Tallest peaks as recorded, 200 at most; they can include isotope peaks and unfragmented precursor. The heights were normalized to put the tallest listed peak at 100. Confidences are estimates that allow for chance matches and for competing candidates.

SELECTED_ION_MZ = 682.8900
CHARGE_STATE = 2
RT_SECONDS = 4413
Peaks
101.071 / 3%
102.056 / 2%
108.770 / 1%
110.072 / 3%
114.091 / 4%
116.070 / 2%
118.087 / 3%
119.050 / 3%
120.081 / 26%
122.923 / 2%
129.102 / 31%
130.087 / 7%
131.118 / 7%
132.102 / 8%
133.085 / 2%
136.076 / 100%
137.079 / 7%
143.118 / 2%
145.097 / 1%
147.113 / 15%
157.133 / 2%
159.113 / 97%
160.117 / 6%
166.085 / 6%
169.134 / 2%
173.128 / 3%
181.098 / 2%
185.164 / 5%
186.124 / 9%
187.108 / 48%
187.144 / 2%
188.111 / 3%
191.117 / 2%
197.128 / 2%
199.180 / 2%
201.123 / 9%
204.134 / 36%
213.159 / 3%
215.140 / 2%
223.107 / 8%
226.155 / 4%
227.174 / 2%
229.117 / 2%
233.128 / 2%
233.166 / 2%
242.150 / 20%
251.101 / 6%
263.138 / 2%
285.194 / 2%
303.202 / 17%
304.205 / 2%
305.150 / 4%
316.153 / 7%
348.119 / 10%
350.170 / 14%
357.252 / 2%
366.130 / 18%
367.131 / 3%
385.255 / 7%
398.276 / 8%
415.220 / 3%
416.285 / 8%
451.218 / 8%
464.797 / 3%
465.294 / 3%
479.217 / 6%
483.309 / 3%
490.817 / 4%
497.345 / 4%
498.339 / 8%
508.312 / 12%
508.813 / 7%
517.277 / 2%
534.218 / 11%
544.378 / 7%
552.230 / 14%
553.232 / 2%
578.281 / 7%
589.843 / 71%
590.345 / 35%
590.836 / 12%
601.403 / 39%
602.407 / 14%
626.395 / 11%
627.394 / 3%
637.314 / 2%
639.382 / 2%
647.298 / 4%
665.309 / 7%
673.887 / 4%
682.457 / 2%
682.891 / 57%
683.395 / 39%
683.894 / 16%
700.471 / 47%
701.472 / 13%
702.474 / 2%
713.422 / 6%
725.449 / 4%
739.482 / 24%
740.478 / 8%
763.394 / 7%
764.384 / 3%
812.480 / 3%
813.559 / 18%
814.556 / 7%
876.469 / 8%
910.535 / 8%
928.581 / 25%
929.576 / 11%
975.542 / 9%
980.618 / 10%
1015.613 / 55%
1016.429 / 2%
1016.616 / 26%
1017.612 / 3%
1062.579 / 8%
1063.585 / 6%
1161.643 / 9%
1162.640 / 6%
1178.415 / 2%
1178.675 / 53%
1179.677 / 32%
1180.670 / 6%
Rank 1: SVYSDIVGKIVGK (strong, 90%)
Modifications: none; Chemical formula: C62H105N15O19; Monoisotopic mass: 1363.7711 Da; Taxon: Homo sapiens; Precursor neutral mass: 1363.765 Da; Order not fixed by the main ion series: none
Peak assignments: 147.113 [y1], 204.134 [y2], 303.202 [y3], 416.285 [y4], 544.378 [y5], 601.403 [y6], 700.471 [y7], 813.559 [y8], 928.581 [y9], 464.797 [y9++], 1015.613 [y10], 508.312 [y10++], 1178.675 [y11], 589.843 [y11++], 639.382 [y12++], 187.108 [b2], 350.170 [b3], 552.230 [b5], 665.309 [b6], 764.384 [b7], 1062.579 [b10], 1161.643 [b11], 129.102 [y1-H2O], 130.087 [y1-NH3], 186.124 [y2-H2O], 285.194 [y3-H2O], 398.276 [y4-H2O], 534.218 [b5-H2O], 647.298 [b6-H2O], 159.113 [a2], 637.314 [a6], 673.887 [precursor-H2O++], 682.891 [precursor++], 185.164 [internal IV-CO], 201.123 [internal DI-CO], 213.159 [internal IV], 223.107 [internal YS-CO], 229.117 [internal DI], 251.101 [internal YS], 263.138 [internal VY], 316.153 [internal SDI], 348.119 [internal YSD-H2O], 366.130 [internal YSD], 415.220 [internal SDIV], 479.217 [internal YSDI], 136.076 [immonium Y], 137.079 [immonium Y isotope], 160.117 [a2 isotope], 188.111 [b2 isotope], 304.205 [y3 isotope], 367.131 [internal YSD isotope], 465.294 [y9++ isotope], 508.813 [y10++ isotope], 553.232 [b5 isotope], 590.345 [y11++ isotope], 602.407 [y6 isotope], 683.395 [precursor++ isotope], 683.894 [precursor++ 2nd isotope], 701.472 [y7 isotope], 702.474 [y7 2nd isotope], 814.556 [y8 isotope], 1016.616 [y10 isotope], 1017.612 [y10 2nd isotope], 1063.585 [b10 isotope], 1162.640 [b11 isotope], 1179.677 [y11 isotope]

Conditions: The sample is from Homo sapiens. Conditions of this sample: strain: SUP-B15; material: cells; extract: HLA class I bound peptides (immunoprecipitation); method: Q Exactive. The data were collected using HCD fragmentation.